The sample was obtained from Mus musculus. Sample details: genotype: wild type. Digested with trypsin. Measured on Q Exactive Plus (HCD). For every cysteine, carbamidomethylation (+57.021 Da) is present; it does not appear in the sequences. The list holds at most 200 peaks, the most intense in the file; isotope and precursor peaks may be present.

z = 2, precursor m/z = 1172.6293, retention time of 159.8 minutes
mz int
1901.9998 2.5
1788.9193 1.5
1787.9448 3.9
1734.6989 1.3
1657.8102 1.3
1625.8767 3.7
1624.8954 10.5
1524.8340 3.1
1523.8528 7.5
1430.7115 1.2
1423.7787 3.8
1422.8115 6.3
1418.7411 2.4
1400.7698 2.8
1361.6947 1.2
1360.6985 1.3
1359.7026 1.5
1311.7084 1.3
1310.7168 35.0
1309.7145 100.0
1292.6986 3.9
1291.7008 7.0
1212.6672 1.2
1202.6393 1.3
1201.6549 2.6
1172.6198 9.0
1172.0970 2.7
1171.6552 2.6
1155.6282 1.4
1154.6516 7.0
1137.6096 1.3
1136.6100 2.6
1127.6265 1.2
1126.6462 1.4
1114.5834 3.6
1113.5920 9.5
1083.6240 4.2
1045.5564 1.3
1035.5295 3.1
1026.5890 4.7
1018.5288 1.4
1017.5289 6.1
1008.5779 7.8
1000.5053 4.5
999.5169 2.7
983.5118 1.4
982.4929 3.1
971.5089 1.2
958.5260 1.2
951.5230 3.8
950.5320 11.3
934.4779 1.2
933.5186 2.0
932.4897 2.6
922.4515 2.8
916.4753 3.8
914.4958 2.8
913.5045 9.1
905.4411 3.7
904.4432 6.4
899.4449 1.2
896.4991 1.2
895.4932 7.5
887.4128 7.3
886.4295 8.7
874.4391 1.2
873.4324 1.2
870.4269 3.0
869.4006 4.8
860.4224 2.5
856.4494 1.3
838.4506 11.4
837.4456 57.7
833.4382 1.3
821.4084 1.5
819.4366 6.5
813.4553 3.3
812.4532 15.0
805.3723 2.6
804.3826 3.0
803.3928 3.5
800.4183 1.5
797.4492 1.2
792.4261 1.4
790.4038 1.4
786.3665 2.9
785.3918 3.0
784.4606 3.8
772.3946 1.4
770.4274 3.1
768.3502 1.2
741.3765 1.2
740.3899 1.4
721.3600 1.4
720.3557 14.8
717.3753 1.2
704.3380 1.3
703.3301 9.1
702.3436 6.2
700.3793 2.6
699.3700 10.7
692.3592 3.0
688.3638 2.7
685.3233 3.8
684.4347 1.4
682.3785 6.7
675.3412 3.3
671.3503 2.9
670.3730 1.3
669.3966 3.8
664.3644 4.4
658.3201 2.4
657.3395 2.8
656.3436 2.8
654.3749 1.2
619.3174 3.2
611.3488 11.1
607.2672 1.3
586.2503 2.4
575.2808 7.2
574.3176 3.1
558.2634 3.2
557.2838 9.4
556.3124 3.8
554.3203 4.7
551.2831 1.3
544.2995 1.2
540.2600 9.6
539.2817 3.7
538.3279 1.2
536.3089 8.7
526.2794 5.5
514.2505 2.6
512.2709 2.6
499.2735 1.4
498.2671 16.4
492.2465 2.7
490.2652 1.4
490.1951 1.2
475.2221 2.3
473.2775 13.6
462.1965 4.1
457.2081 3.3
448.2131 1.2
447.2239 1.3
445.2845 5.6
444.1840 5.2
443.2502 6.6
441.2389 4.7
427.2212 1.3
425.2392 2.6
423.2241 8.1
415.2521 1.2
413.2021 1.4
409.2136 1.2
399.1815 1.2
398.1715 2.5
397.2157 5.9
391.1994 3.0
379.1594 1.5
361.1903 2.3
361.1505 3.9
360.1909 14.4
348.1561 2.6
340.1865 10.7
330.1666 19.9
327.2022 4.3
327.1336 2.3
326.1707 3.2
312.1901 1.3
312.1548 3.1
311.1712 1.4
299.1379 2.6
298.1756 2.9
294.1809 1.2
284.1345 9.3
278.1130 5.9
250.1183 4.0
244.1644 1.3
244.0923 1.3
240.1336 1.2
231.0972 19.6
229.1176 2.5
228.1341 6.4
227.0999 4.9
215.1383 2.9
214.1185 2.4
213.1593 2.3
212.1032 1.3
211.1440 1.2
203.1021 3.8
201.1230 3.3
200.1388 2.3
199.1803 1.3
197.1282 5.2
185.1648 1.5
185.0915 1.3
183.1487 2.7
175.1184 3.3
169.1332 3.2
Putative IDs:
#1 TEVLNYTTIPVYLPEITIGAH: very strong
Molecular formula: C109H170N24O33; Calculated mass: 2343.2362 Da; Precursor mass error: +3.3 ppm; Share of listed intensity explained: 62%; Bond coverage: 17 of 20; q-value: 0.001; Source protein: NADH dehydrogenase [ubiquinone] 1 alpha subcomplex subunit 10, mitochondrial (Ndufa10, Q99LC3); Residues: 302-322; Measured neutral mass: 2343.244 Da; Stretches of unproven order: T1-E2, G19-H21
What each peak is:
  1309.7145 y12
  837.4456 y8
  1310.7168 y12+i
  330.1666 b3
  231.0972 b2
  498.2671 y5
  720.3557 b6
  360.1909 int(PVY)
  473.2775 int(IPVY)
  838.4506 y8+i
  950.5320 y9
  611.3488 y6
  340.1865 int(LPE)
  699.3700 int(PVYLPE)
  1624.8954 y15
  540.2600 b5-NH3
  1113.5920 y10
  557.2838 b5
  284.1345 y3
  703.3301 b6-NH3
  1172.6198 precursor²⁺
  1523.8528 y14
  1291.7008 y12-H2O
  443.2502 b4
  819.4366 y8-H2O
  904.4432 b8-H2O
  228.1341 int(LN)
  1422.8115 y13
  702.3436 b6-H2O
  1017.5289 b9-H2O
  278.1130 int(NY)
  397.2157 y4
  197.1282 int(PV)
  554.3203 int(PEITI)
  327.2022 int(VLN)
  250.1183 int(NY-CO)
  361.1505 int(NYT-H2O)
  1292.6986 y12-H2O+i
  1787.9448 y16
  203.1021 a2
  905.4411 b8-H2O+i
  539.2817 b5-H2O
  803.3928 b7-H2O
  201.1230 int(EV-CO)
  169.1332 int(PV-CO)
  1035.5295 b9
  312.1548 b3-H2O
  804.3826 b7-NH3
  692.3592 a6
  391.1994 int(LNY)
  215.1383 int(TI)
  922.4515 b8
  183.1487 int(IP-CO)
  492.2465 int(LNYT)
  999.5169 y18-NH3²⁺
  700.3793 int(PVYLPE)+i
  425.2392 b4-H2O
  1901.9998 y17
  229.1176 int(EV)
  200.1388 int(LN-CO)
  213.1593 int(VL)
  379.1594 int(NYT)
  821.4084 b7
  185.1648 int(VL-CO)
  721.3600 b6+i
  1018.5288 b9-H2O+i
  499.2735 y5+i
  490.2652 int(VLNY)
  740.3899 y7
  704.3380 b6-NH3+i
  312.1901 int(TIP)
  211.1440 int(IP)
  415.2521 a4
  1212.6672 y11
  294.1809 int(TIP-H2O)